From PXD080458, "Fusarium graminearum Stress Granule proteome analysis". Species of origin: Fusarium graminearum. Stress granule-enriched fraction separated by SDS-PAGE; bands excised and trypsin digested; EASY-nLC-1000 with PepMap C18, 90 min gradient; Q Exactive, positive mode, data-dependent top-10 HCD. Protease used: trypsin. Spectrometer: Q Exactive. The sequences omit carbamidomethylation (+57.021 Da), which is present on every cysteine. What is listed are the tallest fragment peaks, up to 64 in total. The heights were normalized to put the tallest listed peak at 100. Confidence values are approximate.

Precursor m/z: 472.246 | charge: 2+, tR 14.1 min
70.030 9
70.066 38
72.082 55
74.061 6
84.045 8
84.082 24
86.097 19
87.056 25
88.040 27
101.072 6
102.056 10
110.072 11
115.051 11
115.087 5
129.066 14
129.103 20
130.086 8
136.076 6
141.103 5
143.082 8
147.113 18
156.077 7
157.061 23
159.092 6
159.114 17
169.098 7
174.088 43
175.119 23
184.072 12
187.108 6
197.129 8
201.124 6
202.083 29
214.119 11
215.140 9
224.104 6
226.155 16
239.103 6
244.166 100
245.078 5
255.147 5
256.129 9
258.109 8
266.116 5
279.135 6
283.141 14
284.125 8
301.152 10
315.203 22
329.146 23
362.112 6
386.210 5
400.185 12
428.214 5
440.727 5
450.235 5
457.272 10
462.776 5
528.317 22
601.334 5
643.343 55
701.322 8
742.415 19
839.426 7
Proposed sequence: NSVDAAAAPK
Estimated probability: 0.99
Mods: none | Elemental formula: C39H66N12O15 | Explained intensity: 69% | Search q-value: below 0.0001 | From protein: Uncharacterized protein (FUG_LOCUS519, A0A4U9F2C7) | Observed mass: 942.477 Da
Labelled peaks: imm(P) 70.066, imm(V) 72.082, imm(K-NH3) 84.082, a1+ 87.056, imm(D) 88.040, int. AA-CO 115.087, y1-H2O+ 129.103, y1-NH3+ 130.086, int. AP-CO 141.103, int. AA 143.082, y1+ 147.113, int. SV-CO 159.114, int. AP 169.098, a2+ 174.088, b2-H2O+ 184.072, int. SV 187.108, b2+ 202.083, int. AAA 214.119, y2-H2O+ 226.155, y2+ 244.166, int. DAA 258.109, b3-H2O+ 283.141, b3-NH3+ 284.125, b3+ 301.152, y3+ 315.203, int. DAAA 329.146, y6+ 528.317, y7+ 643.343, y8+ 742.415